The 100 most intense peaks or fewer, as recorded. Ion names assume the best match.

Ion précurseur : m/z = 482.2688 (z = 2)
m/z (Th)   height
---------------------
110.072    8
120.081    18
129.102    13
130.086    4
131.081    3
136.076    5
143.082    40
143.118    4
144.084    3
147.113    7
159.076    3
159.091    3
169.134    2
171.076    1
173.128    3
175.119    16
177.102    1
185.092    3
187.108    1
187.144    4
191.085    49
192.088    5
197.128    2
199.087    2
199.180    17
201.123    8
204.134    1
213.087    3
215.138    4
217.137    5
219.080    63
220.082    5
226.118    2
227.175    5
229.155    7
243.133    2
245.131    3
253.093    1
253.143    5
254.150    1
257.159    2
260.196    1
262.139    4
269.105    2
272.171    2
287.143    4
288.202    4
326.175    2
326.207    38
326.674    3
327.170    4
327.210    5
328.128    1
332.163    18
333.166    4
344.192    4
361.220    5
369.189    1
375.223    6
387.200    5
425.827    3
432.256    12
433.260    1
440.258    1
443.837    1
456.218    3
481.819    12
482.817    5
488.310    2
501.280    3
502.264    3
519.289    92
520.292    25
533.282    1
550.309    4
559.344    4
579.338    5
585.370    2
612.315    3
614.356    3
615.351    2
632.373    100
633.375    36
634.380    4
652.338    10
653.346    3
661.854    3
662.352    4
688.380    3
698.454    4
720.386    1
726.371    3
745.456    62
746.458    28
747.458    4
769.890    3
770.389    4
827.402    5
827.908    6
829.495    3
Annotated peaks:
- y1 +R, 175.119
- y3 +SV, 361.220
- y4 +A, 432.256
- y5 +S, 519.289
- y6 +I, 632.373
- y7 +I, 745.456
- b2 +SM, 219.080
- b3 +I, 332.163
- y2-NH3, 257.159
- y3-NH3, 344.192
- y5-H2O, 501.280
- y5-NH3, 502.264
- y6-H2O, 614.356
- y6-NH3, 615.351
- a2, 191.085
- int(SA-CO), 131.081
- int(SA), 159.076
- int(IS-CO), 173.128
- int(SV), 187.108
- int(II-CO), 199.180
- int(IS), 201.123
- int(MI-CO), 217.137
- int(II), 227.175
- int(MI), 245.131
- a2+i, 192.088
- b2+i, 220.082
- b3+i, 333.166
- y4+i, 433.260
- y5+i, 520.292
- y6+i, 633.375
- y6+2i, 634.380
- y7+i, 746.458
- y7+2i, 747.458
Best hit: SMIISASVR, confident
Formula: C40H74N12O13S
Monoisotopic mass: 962.5219 Da
Mass error: +1.2 ppm
Bond coverage: 6 of 8
From protein: ATP-sensitive inward rectifier potassium channel 8 (KCNJ8, Q15842)
Location: 218-226
Neutral mass: 962.523 Da
Order not shown by the fragments: S1-M2, S7-V8

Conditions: The sample material stems from Homo sapiens. Cleavage enzyme: trypsin. These are HCD spectra.